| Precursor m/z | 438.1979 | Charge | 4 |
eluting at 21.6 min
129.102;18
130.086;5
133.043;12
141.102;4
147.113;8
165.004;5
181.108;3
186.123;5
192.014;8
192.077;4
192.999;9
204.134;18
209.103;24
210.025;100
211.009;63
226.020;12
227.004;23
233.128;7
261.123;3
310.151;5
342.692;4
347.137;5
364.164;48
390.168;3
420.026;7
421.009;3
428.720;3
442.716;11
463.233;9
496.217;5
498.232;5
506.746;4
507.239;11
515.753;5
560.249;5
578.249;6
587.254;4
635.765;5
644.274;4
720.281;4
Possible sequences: {"AHTGEKPYEC(cam)NVC(cam)GK": "99%"}
Modified residues: carbamidomethylation on C10 and carbamidomethylation on C13; Theoretical neutral mass: 1748.7610 Da; Precursor error: +0.8 ppm; Matched intensity: 46%; Cleavages seen: 11 of 14; Organism: Homo sapiens; Neutral mass: 1748.762 Da
Fragment matches:
mz,ion
364.164,y3
209.103,b2
129.102,y1-H2O
204.134,y2
133.043,Imm-C(cam)
507.239,b9++
442.716,b8++
463.233,y4
147.113,y1
578.249,b10-H2O++
498.232,b9-H2O++
560.249,y14+++
347.137,y3-NH3
130.086,y1-NH3
310.151,b3
635.765,b11-NH3++
496.217,b5
186.123,y2-H2O
587.254,b10++
644.274,b11++
720.281,y6-NH3
390.168,int. PYE
181.108,a2

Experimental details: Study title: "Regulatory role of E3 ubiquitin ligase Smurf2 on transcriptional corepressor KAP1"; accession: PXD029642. The biological source of the sample is Homo sapiens. The peptides result from digestion with trypsin. Spectra were recorded on Q Exactive using HCD fragmentation.